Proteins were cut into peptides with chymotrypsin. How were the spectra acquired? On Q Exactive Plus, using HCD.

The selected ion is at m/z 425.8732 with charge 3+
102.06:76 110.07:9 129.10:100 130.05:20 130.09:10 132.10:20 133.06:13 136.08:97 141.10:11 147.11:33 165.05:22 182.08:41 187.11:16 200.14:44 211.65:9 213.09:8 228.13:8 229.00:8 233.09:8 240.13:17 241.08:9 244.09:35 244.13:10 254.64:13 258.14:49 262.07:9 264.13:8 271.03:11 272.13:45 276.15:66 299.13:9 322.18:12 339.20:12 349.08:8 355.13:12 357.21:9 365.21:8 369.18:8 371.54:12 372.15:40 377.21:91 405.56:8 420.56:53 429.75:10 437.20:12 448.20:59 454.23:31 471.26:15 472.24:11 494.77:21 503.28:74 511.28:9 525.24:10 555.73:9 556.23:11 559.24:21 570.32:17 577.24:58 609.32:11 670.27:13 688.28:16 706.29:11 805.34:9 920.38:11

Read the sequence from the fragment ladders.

A precursor at m/z 425.8732 with charge 3+ means a neutral mass of 1274.598 Da.

y series (read from the C-terminus; start 19.018, water plus a proton):
y1 147.11: +128.09 = K
y2 276.15: +129.04 = E
y4 448.20: +172.05 = a gap that could be D + G
y5 577.24: +129.04 = E
y6 706.29: +129.05 = E
y8 920.38: +214.09 = a gap that could be D + V
Mass difference, last y ion to MH+: 355.23 = an unassigned stretch

Reading the b ions from the N-terminus, with a proton (1.007) as the start:
b2 228.13: +227.12 = a gap that could be A + R, or L/I + N, or Q + V
b4 471.26: +243.13 = a gap that could be D + K, or R + S
b5 570.32: +99.06 = V

From b 228.13, y 920.38 and the neutral mass: 128.10 = K
From b 471.26, y 920.38 and the neutral mass: 115.03 = D

What the steps support is {227.12}KDVEE{172.05}EK; they leave the rest open.

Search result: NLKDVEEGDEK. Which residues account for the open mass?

The gap of 227.12 is NL, calculated 227.127.
The gap of 172.05 is GD, calculated 172.048.
Its calculated mass is 1274.599 Da, and the precursor gives 1274.598.

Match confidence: high, 99%
Matched peaks:
147.11  y1
276.15  y2
448.20  y4
577.24  y5
706.29  y6
920.38  y8
228.13  b2
471.26  b4
570.32  b5
129.10  y1-18
130.09  y1-17
258.14  y2-18
559.24  y5-18
688.28  y6-18
339.20  b3-17
454.23  b4-17
200.14  a2
357.21  internal LKD
472.24  internal KDVE
102.06  imm. E